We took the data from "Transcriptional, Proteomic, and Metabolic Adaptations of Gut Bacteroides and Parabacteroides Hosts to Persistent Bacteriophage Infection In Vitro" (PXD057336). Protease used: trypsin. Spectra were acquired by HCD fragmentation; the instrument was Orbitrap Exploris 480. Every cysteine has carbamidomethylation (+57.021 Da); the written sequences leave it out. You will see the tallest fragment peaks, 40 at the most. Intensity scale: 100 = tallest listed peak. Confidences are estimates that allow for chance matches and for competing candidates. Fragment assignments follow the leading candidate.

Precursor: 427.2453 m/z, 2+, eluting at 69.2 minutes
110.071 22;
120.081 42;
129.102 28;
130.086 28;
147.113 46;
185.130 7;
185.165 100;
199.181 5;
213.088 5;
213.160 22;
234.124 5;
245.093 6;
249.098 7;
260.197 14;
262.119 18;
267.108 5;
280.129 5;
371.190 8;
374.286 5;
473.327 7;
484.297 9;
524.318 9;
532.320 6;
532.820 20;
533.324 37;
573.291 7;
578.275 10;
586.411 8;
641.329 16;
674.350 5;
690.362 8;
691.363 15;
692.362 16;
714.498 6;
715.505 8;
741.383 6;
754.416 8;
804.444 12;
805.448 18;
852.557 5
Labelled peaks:
- 147.113: y1
- 641.329: y5
- 754.416: y6
- 213.160: b2
- 129.102: y1-18
- 130.086: y1-17
- 185.165: a2
- 185.130: internal-LA
- 120.081: immonium F
Assignment: VLAFFEK (90%)
Precursor error: +1.8 ppm | Share of listed intensity explained: 48% | Precursor neutral mass: 852.476 Da